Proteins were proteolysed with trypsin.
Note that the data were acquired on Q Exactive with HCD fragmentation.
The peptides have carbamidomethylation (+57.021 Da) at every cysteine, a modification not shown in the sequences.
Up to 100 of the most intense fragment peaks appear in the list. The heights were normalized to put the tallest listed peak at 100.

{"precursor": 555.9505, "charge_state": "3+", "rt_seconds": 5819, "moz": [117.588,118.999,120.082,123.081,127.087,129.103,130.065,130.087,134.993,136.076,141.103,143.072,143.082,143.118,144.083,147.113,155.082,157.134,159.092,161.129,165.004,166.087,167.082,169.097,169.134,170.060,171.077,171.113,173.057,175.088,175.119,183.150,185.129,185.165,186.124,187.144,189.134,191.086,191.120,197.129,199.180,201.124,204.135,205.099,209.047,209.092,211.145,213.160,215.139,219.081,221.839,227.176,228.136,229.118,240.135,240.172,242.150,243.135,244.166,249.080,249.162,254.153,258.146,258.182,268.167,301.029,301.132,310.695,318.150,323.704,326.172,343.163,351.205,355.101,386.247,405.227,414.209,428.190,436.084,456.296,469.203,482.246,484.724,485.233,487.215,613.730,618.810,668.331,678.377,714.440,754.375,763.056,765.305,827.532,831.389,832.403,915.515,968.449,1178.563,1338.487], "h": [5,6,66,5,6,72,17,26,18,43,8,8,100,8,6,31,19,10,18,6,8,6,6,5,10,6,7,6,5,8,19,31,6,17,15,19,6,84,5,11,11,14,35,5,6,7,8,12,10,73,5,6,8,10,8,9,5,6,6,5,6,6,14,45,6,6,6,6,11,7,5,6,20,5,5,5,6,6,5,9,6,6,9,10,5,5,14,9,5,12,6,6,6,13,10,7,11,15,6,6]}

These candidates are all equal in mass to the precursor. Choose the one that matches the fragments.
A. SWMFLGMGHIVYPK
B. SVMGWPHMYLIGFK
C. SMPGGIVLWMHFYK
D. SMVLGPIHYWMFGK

D fits best.

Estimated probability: 99%
Labelled peaks:
mz,ion
120.082,immonium F
129.103,y1-H2O
130.087,y1-NH3
136.076,immonium Y
147.113,y1
159.092,immonium W
186.124,y2-H2O
191.086,a2
204.135,y2
219.081,b2
268.167,int(LGP)
318.150,b3
351.205,y3
405.227,int(GPIH)
482.246,y4
484.724,y7²⁺
668.331,y5
831.389,y6
968.449,y7